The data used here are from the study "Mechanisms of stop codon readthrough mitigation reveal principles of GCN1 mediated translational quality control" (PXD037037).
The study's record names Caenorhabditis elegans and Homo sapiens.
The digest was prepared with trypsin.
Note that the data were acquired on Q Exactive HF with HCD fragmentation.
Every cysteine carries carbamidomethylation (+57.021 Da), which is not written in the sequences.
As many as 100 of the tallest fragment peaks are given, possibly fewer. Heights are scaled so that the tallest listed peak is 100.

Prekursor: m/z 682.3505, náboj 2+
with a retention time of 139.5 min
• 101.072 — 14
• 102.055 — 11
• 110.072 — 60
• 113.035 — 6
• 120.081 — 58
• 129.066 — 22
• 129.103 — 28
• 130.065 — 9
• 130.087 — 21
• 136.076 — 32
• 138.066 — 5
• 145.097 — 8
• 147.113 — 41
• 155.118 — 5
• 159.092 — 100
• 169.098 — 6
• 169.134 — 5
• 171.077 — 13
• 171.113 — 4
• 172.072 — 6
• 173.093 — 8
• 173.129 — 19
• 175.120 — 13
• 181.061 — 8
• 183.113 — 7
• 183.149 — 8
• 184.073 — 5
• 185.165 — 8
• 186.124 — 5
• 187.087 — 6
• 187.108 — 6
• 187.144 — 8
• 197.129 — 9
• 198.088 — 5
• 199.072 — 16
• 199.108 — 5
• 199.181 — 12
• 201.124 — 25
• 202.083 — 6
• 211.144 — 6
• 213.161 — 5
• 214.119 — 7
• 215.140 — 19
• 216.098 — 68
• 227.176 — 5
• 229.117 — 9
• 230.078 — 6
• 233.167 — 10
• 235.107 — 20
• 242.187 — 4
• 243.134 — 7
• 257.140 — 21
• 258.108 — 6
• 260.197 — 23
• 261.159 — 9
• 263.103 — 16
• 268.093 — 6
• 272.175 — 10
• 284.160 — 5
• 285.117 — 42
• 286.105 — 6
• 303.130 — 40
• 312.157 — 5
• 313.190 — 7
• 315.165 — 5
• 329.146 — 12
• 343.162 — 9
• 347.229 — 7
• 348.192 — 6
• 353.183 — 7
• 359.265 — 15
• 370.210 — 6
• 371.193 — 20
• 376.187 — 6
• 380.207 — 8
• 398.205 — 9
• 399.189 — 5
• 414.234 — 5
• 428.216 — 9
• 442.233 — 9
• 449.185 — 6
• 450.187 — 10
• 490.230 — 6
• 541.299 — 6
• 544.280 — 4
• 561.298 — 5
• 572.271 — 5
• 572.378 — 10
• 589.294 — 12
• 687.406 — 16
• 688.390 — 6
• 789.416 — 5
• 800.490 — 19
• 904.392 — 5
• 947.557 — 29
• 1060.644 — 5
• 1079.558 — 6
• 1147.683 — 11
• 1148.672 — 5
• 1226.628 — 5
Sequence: HFLDFDELSLK
Probability correct: 0.99
Next best: none in contention
Mods: none; Molecular formula: C64H94N14O19; Calculated mass: 1362.6820 Da; Precursor mass error: +3.3 ppm; Matched intensity: 23%; Source protein: Leishmanolysin-like peptidase (CELE_T13B5.9, Q965L2); Location: 201-211; Precursor neutral mass: 1362.686 Da
Matched peaks: 102.055 immonium E; 110.072 immonium H; 120.081 immonium F; 129.103 y1-H2O; 130.087 y1-NH3; 147.113 y1; 242.187 y2-H2O; 257.140 a2; 260.197 y2; 347.229 y3; 380.207 b3-H2O; 904.392 b7; 1079.558 y9; 1226.628 y10